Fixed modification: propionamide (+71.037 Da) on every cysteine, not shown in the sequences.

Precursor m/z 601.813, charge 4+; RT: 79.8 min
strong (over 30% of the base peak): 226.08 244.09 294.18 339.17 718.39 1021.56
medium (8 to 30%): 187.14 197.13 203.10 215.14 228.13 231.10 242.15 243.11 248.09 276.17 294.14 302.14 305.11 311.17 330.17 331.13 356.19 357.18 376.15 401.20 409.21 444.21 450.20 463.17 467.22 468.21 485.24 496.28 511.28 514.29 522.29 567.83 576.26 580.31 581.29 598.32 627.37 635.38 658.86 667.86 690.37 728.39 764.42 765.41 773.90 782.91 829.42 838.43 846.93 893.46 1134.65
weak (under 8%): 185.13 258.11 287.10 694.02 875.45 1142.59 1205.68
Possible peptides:
1. ENLQLNQETEAIKEELLDFK (confidence 0.99)
Molecular formula: C105H170N26O38; Theoretical neutral mass: 2403.2169 Da; Share of listed intensity explained: 70%; Protein: N-acetyltaurine hydrolase (PTER, A6QLJ8); Location: 69-88; Protein's organism: Bos taurus
Annotated peaks: y2 (294.18), b3-H2O (339.17), y12^2 (718.39), b2 (244.09), y8 (1021.56), b2-H2O (226.08), b4-H2O (467.22), y7 (893.46), int NLQ (356.19), b4 (485.24), y11^2 (667.86), y13^2 (782.91), y3 (409.21), int LQ (242.15), int TEA (302.14), b3 (357.18), int ET (231.10), y14-NH3^2 (838.43), y4 (522.29), b5 (598.32), y8^2 (511.28), int NL (228.13), y13-H2O^2 (773.90), b5-H2O (580.31), b4-NH3 (468.21), y6 (764.42), y11-H2O^2 (658.86), y5 (635.38), y9 (1134.65), y2-H2O (276.17), int NQ (243.11), y14^2 (846.93), y9^2 (567.83), b5-NH3 (581.29), int ET-CO (203.10), y10 (1205.68), y7-H2O (875.45), int AI (185.13), int QE (258.11)
Apparently also in the isolation window: TDLALILSAGDN/2 at m/z 601.82, with y2 (248.09), y3 (305.11), b3 (330.17), y4 (376.15), b4 (401.20), b5 (514.29), y6 (576.26), b6 (627.37)

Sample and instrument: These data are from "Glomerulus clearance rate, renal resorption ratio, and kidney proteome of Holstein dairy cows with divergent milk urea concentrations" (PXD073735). The sample is from Bos taurus. Recorded for this sample: strain: German Holstein; material: kidney cortex and medulla; medium: total mixed ration, 15% crude protein. The digest was prepared with trypsin. MS/MS acquired on Q Exactive HF.